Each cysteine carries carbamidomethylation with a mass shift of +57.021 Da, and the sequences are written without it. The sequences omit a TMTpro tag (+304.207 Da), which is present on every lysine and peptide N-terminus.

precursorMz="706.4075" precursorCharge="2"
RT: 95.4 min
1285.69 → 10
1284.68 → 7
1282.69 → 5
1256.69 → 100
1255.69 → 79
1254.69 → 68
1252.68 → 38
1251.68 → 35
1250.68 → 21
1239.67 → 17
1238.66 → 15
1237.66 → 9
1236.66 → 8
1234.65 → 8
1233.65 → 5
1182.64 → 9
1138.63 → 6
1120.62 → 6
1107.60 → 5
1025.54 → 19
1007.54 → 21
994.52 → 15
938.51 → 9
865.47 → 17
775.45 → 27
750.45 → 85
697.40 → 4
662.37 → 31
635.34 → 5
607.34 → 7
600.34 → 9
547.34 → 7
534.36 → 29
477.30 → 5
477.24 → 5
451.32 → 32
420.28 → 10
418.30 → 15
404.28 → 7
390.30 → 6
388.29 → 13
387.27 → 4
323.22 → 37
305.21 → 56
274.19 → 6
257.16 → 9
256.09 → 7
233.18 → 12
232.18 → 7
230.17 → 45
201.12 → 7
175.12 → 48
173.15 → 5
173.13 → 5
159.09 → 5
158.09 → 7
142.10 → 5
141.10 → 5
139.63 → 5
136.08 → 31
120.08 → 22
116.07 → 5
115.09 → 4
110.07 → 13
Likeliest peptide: LQ[Deamidated]DLYSIVR (99%)
PTMs: deamidation on Q2
Monoisotopic mass: 1410.8043 Da
Cleavages seen: 8 of 8
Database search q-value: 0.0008
Protein match: Collagen alpha-1(XVIII) chain (COL18A1, P39060)
Position in protein: 1625-1633
Measured neutral mass: 1410.800 Da
Order not fixed by the main ion series: none
Ions assigned:
1285.69 → 10 <?>
1284.68 → 7 <?>
1282.69 → 5 <?>
1256.69 → 100 <?>
1255.69 → 79 <?>
1254.69 → 68 <?>
1252.68 → 38 <?>
1251.68 → 35 <?>
1250.68 → 21 <?>
1239.67 → 17 <?>
1238.66 → 15 <?>
1237.66 → 9 <?>
1236.66 → 8 <?>
1234.65 → 8 <?>
1233.65 → 5 <?>
1182.64 → 9 <?>
1138.63 → 6 <b7>
1120.62 → 6 <b7-18>
1107.60 → 5 <?>
1025.54 → 19 <b6>
1007.54 → 21 <b6-18>
994.52 → 15 <y8>
938.51 → 9 <b5>
865.47 → 17 <y7>
775.45 → 27 <b4>
750.45 → 85 <y6>
697.40 → 4 <p-18^2>
662.37 → 31 <b3>
635.34 → 5 <?>
607.34 → 7 <?>
600.34 → 9 <?>
547.34 → 7 <b2>
534.36 → 29 <?>
477.30 → 5 <?>
477.24 → 5 <?>
451.32 → 32 <?>
420.28 → 10 <?>
418.30 → 15 <b1>
404.28 → 7 <?>
390.30 → 6 <a1>
388.29 → 13 <?>
387.27 → 4 <y3>
323.22 → 37 <?>
305.21 → 56 <intact tag>
274.19 → 6 <y2>
257.16 → 9 <y2-17>
256.09 → 7 <?>
233.18 → 12 <?>
232.18 → 7 <?>
230.17 → 45 <?>
201.12 → 7 <?>
175.12 → 48 <y1>
173.15 → 5 <?>
173.13 → 5 <?>
159.09 → 5 <?>
158.09 → 7 <y1-17>
142.10 → 5 <?>
141.10 → 5 <?>
139.63 → 5 <?>
136.08 → 31 <imm Y>
120.08 → 22 <?>
116.07 → 5 <?>
115.09 → 4 <?>
110.07 → 13 <?>

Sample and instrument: Derived from Homo sapiens. Protein cleavage by trypsin. For these measurements the instrument was Orbitrap Exploris 480 and fragmentation was done by HCD.